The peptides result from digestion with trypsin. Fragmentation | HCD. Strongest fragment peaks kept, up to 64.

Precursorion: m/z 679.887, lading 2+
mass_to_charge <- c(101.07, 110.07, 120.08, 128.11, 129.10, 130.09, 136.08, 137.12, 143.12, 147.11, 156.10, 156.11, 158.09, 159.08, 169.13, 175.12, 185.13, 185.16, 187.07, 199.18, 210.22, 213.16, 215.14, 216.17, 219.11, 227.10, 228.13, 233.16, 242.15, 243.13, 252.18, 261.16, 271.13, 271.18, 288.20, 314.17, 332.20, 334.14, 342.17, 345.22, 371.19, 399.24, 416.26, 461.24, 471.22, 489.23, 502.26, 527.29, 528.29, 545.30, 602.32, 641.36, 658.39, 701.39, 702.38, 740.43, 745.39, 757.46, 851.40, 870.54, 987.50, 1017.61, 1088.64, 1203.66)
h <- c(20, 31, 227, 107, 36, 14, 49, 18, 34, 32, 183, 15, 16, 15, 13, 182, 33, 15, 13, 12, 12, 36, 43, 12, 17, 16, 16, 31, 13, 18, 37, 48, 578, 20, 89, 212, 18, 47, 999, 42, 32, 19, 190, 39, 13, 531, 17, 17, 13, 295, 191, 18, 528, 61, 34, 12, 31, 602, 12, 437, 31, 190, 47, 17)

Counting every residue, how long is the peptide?
It contains 11 residues.

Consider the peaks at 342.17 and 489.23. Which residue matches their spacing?
Gap: 147.06 | Match: phenylalanine (F) | Residue mass: 147.07

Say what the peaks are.
- y1 +R, 175.12
- y2 +L, 288.20
- y3 +Q, 416.26
- y4 +E, 545.30
- y5 +L, 658.39
- y6 +V, 757.46
- y7 +L, 870.54
- y8 +F, 1017.61
- y9 +A, 1088.64
- y10 +D, 1203.66
- b1 +(ac)-L, 156.10
- b2 +D, 271.13
- b3 +A, 342.17
- b4 +F, 489.23
- b5 +L, 602.32
- b6 +V, 701.39
- y1-NH3, 158.09
- y2-NH3, 271.18
- y3-NH3, 399.24
- y4-H2O, 527.29
- y5-NH3, 641.36
- y6-NH3, 740.43
- b4-H2O, 471.22
- a1, 128.11
- a2, 243.13
- a3, 314.17
- a4, 461.24
- internal DA-CO, 159.08
- internal LV-CO, 185.16
- internal DA, 187.07
- internal LV, 213.16
- internal AF, 219.11
- internal FL-CO, 233.16
- internal QL, 242.15
- internal FL, 261.16
- internal AFL, 332.20
- internal DAF, 334.14
- internal LEQ, 371.19
- imm(Q), 101.07
- imm(F), 120.08

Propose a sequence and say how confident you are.
(ac)-LDAFLVLEQLR
Estimated confidence: 0.99

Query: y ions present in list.
y1, y2, y3, y4, y5, y6, y7, y8, y9 and y10.

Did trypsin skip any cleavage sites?
The peptide contains none.